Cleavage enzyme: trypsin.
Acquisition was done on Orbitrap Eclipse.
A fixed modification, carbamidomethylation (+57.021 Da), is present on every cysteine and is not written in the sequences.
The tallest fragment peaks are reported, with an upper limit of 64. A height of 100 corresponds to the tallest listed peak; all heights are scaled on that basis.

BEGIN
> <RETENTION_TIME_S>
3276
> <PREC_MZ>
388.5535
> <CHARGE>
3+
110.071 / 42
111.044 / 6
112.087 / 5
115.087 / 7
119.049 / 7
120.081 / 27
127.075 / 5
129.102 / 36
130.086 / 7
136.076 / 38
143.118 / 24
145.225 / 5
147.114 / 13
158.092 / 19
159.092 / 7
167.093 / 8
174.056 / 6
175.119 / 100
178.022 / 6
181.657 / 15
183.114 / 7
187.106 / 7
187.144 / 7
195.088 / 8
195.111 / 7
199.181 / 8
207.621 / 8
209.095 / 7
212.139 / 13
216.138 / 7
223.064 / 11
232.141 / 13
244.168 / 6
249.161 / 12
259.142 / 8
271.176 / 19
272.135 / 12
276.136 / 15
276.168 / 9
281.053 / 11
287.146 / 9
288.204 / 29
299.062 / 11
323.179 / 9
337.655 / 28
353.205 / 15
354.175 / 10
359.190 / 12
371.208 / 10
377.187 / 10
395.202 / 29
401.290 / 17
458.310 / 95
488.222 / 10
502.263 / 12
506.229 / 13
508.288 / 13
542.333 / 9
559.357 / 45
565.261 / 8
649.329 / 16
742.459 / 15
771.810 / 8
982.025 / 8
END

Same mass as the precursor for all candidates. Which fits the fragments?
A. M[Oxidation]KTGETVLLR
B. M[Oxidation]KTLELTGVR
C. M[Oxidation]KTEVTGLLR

Answer: C
Matches among the b and y ions: 5 for A, 3 for B and 8 for C.

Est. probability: 0.99
Peak labels:
  175.119 y1
  288.204 y2
  401.290 y3
  458.310 y4
  559.357 y5
  276.136 b2
  377.187 b3
  506.229 b4
  158.092 y1-NH3
  271.176 y2-NH3
  542.333 y5-NH3
  212.139 b2-CH4SO
  488.222 b4-H2O
  112.087 imm(R-NH3)